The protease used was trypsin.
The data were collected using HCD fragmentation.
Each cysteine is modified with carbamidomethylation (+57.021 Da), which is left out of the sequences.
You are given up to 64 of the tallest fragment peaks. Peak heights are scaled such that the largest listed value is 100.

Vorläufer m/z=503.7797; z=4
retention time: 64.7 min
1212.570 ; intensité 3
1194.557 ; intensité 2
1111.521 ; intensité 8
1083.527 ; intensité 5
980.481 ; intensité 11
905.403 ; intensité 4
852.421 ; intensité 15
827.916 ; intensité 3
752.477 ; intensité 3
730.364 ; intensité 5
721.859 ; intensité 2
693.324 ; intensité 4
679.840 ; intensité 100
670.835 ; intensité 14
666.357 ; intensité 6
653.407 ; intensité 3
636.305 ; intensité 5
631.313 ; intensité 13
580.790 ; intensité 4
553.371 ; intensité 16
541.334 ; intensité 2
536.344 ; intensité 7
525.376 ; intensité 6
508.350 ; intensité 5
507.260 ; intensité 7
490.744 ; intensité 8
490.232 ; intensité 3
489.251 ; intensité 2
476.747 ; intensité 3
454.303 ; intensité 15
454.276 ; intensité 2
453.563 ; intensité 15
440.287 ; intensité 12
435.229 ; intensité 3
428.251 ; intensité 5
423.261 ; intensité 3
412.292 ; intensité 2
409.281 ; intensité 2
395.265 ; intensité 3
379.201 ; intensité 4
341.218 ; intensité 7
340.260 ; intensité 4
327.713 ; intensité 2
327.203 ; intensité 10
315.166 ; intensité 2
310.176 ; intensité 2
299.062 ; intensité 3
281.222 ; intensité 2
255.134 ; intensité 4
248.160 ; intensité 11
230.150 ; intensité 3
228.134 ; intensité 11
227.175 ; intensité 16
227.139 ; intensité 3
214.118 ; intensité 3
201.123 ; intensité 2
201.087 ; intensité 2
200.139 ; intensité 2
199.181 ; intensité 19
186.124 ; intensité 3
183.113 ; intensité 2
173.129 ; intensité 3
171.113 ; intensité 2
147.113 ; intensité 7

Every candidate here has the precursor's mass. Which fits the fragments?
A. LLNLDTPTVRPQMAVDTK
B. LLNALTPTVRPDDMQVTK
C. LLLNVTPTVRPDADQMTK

(C)
Looking at matched b and y ions, we get 5 for A, 4 for B and 15 for C.

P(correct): 99%
Fragment matches: 147.113 is y1, 248.160 is y2, 379.201 is y3, 507.260 is y4, 693.324 is y6, 905.403 is y8, 580.790 is y10++, 631.313 is y11++, 679.840 is y12++, 453.563 is y12+++, 730.364 is y13++, 227.175 is b2, 340.260 is b3, 454.303 is b4, 553.371 is b5, 230.150 is y2-H2O, 489.251 is y4-H2O, 490.232 is y4-NH3, 670.835 is y12-H2O++, 827.916 is y15-H2O++, 536.344 is b5-NH3, 199.181 is a2, 525.376 is a5, 173.129 is int(VT-CO), 183.113 is int(VT-H2O), 186.124 is int(NV-CO), 200.139 is int(LN-CO), 201.123 is int(VT), 214.118 is int(NV), 228.134 is int(LN), 315.166 is int(NVT), 327.203 is int(LNV), 341.218 is int(LLN), 428.251 is int(LNVT), 440.287 is int(LLNV), 454.276 is int(PTVR), 666.357 is int(PTVRPD)